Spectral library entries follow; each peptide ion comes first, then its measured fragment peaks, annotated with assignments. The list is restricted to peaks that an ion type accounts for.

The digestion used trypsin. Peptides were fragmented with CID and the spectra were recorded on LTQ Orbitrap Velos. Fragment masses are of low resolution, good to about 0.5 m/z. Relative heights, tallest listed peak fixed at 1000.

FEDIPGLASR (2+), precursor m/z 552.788
249.1,37 a2
277.1,91 b2
333.2,37 y3
392.1,180 b3
393.2,13 b3 isotope
477.3,278 a4
503.4,26 y5
505.3,323 b4
506.3,29 b4 isotope
600.4,1000 y6
601.4,136 y6 isotope
713.5,45 y7
772.5,21 b7
828.5,275 y8
829.4,51 y8 isotope
Certainty: confident

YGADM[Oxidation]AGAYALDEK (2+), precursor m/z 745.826
276.2,155 y2
391.2,201 y3
407.2,129 b4
504.3,188 y4
543.0,94 y10++
554.3,91 b5
575.3,344 y5
576.3,83 y5 isotope
600.3,111 y11++
625.4,153 b6
636.0,75 y12++
664.5,135 y13++
682.4,71 b7
736.7,315 parent-H2O++
738.4,269 y6
809.5,228 y7
810.6,105 y7 isotope
866.5,1000 y8
867.5,278 y8 isotope
898.4,124 b9-H2O
916.5,230 b9
917.6,116 b9 isotope
937.5,687 y9
938.5,231 y9 isotope
969.5,64 b10-H2O
987.6,132 b10
988.5,63 b10 isotope
1084.6,353 y10
1085.6,157 y10 isotope
1100.6,177 b11
1101.6,102 b11 isotope
1199.6,226 y11
1200.5,100 y11 isotope
1215.5,276 b12
1216.5,215 b12 isotope
Certainty: confident

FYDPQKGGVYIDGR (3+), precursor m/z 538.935
232.1,38 y2
283.1,172 a2
311.1,85 b2
347.2,67 y3
426.2,132 b3
427.2,23 b3 isotope
460.3,91 y4
461.2,28 y4 isotope
496.9,56 b9++
595.5,643 y11++
623.3,135 y5
624.4,34 y5 isotope
653.0,1000 y12++
722.3,67 y6
734.5,94 y13++
992.5,49 b9
993.5,24 b9 isotope
Certainty: confident

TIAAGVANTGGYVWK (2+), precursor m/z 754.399
286.1,50 b3
333.1,123 y2
357.2,51 b4
396.1,112 b5-H2O
432.2,143 y3
485.4,55 a6
495.2,248 b6-H2O
513.3,132 b6
566.3,171 b7-H2O
584.4,77 b7
595.4,63 y4
612.0,110 y12++
647.4,394 y13++
652.4,97 y5
681.4,46 b8-NH3
698.4,42 b8
709.4,235 y6
710.3,42 y6 isotope
745.2,85 parent-H2O++
782.4,44 b9-NH3
799.4,96 b9
810.4,149 y7
811.4,40 y7 isotope
856.5,36 b10
895.6,33 b11-H2O
906.4,70 y8-H2O
907.4,71 y8-NH3
913.5,39 b11
924.5,406 y8
925.4,122 y8 isotope
977.5,87 y9-H2O
978.4,119 y9-NH3
979.4,36 y9-NH3 isotope
995.5,1000 y9
996.5,275 y9 isotope
1058.6,47 b12-H2O
1059.6,49 b12-NH3
1076.5,142 b12
1094.6,163 y10
1095.6,40 y10 isotope
1151.6,295 y11
1152.6,120 y11 isotope
1157.6,86 b13-H2O
1175.6,235 b13
1176.6,145 b13 isotope
1222.7,150 y12
1223.6,66 y12 isotope
1293.6,121 y13
1294.7,53 y13 isotope
1343.8,35 b14-H2O
1344.7,49 b14-NH3
1361.6,106 b14
1362.7,79 b14 isotope
Certainty: confident

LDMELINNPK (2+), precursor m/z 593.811
244.2,57 y2
358.3,109 y3
360.2,39 b3
471.3,109 b4-H2O
472.3,386 y4
473.3,66 y4 isotope
480.0,393 y8++
489.3,200 b4
490.3,43 b4 isotope
574.4,53 a5
584.7,1000 parent-H2O++
585.4,951 y5
586.4,113 y5 isotope
602.4,80 b5
697.5,37 b6-H2O
698.5,418 y6
699.5,107 y6 isotope
715.4,209 b6
716.4,76 b6 isotope
812.5,35 b7-NH3
827.5,235 y7
828.6,86 y7 isotope
943.6,83 b8
958.6,186 y8
959.6,80 y8 isotope
1073.6,35 y9
Certainty: confident